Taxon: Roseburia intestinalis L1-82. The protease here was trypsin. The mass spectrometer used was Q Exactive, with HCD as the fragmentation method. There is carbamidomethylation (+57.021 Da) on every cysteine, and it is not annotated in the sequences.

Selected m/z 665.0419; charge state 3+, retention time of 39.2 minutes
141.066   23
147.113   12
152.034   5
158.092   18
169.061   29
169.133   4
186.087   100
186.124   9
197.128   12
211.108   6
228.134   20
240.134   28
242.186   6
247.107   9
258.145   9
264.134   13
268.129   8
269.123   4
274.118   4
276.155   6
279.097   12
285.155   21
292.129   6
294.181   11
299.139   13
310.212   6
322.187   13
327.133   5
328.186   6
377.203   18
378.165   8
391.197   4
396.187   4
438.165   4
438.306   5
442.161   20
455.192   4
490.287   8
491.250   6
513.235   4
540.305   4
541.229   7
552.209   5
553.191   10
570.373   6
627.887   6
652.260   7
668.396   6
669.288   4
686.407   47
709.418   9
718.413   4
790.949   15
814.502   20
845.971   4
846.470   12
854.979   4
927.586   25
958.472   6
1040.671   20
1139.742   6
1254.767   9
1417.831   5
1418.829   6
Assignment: ANVQYYDVILKPVITEK, probability 0.99
Share of listed intensity explained: 79%; Bonds covered: 14 of 16; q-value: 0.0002; Source protein: Large ribosomal subunit protein uL23 (rplW, C7GD03); Location: 2-18
Assignments:
y_1+ 147.11
y_2+ 276.16
y_3+ 377.20
y_4+ 490.29
y_6+ 686.41
y_7+ 814.50
y_8+ 927.59
y_9+ 1040.67
y_10+ 1139.74
y_10++ 570.37
y_11+ 1254.77
y_11++ 627.89
y_12+ 1417.83
y_12++ 709.42
y_13++ 790.95
y_14++ 854.98
b_2+ 186.09
b_3+ 285.16
y_2-H2O+ 258.15
y_6-H2O+ 668.40
y_14-H2O++ 845.97
y_14-NH3++ 846.47
b_2-NH3+ 169.06
b_3-NH3+ 268.13
b_4-NH3+ 396.19
a_2+ 158.09
PV-CO internal 169.13
PV internal 197.13
VQ internal 228.13
LK internal 242.19
QY-CO internal 264.13
YD internal 279.10
QY internal 292.13
YY-CO internal 299.14
PVI internal 310.21
YY internal 327.13
DVI internal 328.19
YDV internal 378.17
VQY internal 391.20
LKPV internal 438.31
YYD internal 442.16
QYY internal 455.19
YDVI internal 491.25
PVITE internal 540.31
YYDV internal 541.23
y_12+ isotope 1418.83